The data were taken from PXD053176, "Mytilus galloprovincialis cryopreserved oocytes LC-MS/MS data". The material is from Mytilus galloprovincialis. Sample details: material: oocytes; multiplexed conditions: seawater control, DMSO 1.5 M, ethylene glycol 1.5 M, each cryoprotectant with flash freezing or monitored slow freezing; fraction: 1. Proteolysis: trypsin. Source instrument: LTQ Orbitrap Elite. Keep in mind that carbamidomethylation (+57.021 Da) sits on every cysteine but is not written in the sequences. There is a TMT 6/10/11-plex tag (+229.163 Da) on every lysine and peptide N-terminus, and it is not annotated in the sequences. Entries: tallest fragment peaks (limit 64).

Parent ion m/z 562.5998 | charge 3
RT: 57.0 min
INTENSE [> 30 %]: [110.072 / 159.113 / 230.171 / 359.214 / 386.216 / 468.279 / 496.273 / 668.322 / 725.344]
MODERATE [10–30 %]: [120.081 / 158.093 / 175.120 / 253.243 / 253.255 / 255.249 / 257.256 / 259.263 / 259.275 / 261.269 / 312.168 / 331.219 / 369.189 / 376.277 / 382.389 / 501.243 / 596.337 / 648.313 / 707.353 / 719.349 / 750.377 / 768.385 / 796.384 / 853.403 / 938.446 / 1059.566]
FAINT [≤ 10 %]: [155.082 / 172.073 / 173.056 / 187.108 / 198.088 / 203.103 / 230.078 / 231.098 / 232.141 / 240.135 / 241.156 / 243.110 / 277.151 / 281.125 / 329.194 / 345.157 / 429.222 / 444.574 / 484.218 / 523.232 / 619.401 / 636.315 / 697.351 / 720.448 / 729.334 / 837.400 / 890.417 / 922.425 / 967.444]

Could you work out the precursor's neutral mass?
By the relation M = (m/z − 1.00728) × 3, M is 1684.778 Da.

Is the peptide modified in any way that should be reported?
The answer is no.

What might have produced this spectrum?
{"EHGDGAGNAFDGPGR": "99%"}

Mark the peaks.
110.072  Imm-H
120.081  Imm-F
155.082  int GP
158.093  y1-NH3
172.073  int GN
173.056  int GD
175.120  y1
230.078  int GDG
230.171  tag ion
232.141  y2
243.110  int AGN
277.151  b3(2+)
312.168  y3-NH3
329.194  y3
331.219  a1
359.214  b1
369.189  y4-NH3
386.216  y4
468.279  a2
496.273  b2
501.243  y5
648.313  y6
668.322  b4
697.351  a5
719.349  y7
725.344  b5
768.385  a6
796.384  b6
853.403  b7
890.417  y9
967.444  b8